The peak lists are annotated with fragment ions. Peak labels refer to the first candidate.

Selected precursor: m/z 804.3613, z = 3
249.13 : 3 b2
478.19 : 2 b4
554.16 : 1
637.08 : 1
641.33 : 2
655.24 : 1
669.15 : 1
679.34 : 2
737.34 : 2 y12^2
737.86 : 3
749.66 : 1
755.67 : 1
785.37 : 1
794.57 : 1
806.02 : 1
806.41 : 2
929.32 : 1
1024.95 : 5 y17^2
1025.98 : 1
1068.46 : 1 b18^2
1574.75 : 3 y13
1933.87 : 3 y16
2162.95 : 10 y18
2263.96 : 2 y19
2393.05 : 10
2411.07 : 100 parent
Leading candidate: FTNDC[Carbamidomethyl]QATFSHYGLEHQVEK (90%)
Modifications: carbamidomethylation on C5; Calculated mass: 2410.0648 Da; Error: -1.1 ppm; From protein: Polypeptide-transport-associated domain protein FtsQ-type (Amuc_0662, B2UPW4); Taxon: Akkermansia muciniphila; Neutral mass: 2410.062 Da

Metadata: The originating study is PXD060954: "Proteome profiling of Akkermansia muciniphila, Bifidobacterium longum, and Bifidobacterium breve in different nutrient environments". The sample was taken from Akkermansia muciniphila ATCC BAA-835. Sample details: strain: ATCC BAA-835; treatment: monoculture; medium: BHI base medium; material: cell pellet; time: 24 h. Proteolytic enzyme: trypsin. Data acquired on timsTOF Pro.